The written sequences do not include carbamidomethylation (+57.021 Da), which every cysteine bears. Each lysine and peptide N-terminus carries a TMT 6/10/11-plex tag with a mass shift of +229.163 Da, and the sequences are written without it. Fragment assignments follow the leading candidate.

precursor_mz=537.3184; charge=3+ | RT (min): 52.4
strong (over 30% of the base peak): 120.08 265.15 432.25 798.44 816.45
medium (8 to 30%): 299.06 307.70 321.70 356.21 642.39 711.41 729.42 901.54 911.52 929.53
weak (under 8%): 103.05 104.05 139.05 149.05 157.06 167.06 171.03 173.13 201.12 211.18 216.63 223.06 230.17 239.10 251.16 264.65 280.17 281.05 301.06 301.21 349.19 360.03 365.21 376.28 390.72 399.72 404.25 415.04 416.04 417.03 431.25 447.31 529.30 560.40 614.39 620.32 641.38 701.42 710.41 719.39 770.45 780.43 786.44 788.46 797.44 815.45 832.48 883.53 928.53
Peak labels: y1 +K = 376.28; y2 +A = 447.31; y3 +L = 560.40; b3 +FQD = 620.32; b4 +V = 719.39; b5 +L = 832.48; b5-NH3 = 815.45; M immonium = 104.05; F immonium = 120.08; cleaved tag = 230.17
Interpretation: FQDVLMSLAK
Confidence: strong
Modified residues: only the fixed ones | Molecular formula: C68[13C]8H126N14[15N]2O19S | Calculated mass: 1608.9315 Da | Backbone bonds with an ion: 6 of 9 | Neutral mass: 1608.933 Da

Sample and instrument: Taxon: Rattus norvegicus. Digestion enzyme: trypsin. Acquired on Q Exactive HF with HCD.